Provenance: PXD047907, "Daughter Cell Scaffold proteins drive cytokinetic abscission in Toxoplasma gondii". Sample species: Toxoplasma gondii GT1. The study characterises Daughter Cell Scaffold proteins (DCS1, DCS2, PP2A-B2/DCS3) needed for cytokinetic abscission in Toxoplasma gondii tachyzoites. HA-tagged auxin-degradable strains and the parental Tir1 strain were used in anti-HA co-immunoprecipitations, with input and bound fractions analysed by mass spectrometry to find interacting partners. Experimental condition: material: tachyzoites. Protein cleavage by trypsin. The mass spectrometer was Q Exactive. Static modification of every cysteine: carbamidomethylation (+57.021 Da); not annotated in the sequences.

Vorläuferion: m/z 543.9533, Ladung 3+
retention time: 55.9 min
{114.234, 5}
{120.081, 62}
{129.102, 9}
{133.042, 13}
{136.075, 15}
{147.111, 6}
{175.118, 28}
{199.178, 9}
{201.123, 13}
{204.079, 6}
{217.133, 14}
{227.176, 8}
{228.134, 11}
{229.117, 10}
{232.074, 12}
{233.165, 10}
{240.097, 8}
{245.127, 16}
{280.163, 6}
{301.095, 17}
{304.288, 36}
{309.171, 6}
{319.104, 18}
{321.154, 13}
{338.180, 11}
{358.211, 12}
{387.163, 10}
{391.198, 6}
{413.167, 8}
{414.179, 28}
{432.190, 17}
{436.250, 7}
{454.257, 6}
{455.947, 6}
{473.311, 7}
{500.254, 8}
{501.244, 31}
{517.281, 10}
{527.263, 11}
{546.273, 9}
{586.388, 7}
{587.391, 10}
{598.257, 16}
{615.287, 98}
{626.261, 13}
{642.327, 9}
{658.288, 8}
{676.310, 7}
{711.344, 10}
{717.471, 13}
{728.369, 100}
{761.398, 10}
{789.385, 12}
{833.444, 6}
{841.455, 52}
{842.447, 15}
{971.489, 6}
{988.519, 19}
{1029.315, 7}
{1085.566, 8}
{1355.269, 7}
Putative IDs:
1. CASLLPFLLNYYR: 0.99
PTMs: only the fixed ones
Chemical formula: C77H116N18O19S
Precursor mass error: -0.3 ppm
Bond coverage: 11 of 12
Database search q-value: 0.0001
Protein: PDI family protein (TGGT1_232410, A0A125YMM2)
Location: 85-97
Organism: Toxoplasma gondii
Residues the ladder does not order: C1-A2
Explained peaks: 728.369 is y5+; 615.287 is y4+; 120.081 is imm(F); 841.455 is y6+; 501.244 is y3+; 414.179 is b4-H2O+; 175.118 is y1+; 988.519 is y7+; 319.104 is b3+; 432.190 is b4+; 301.095 is b3-H2O+; 598.257 is y4-NH3+; 245.127 is internal PF; 136.075 is imm(Y); 217.133 is internal PF-CO; 201.123 is internal SL; 133.042 is a1+; 321.154 is y2-NH3+; 358.211 is internal LPF; 789.385 is b7+; 232.074 is b2+; 527.263 is b5-H2O+; 338.180 is y2+; 228.134 is internal LN; 761.398 is a7+; 711.344 is y5-NH3+; 199.178 is internal LL-CO; 642.327 is b6+; 227.176 is internal LL; 1085.566 is y8+; 971.489 is y7-NH3+; 204.079 is a2+; 391.198 is internal LNY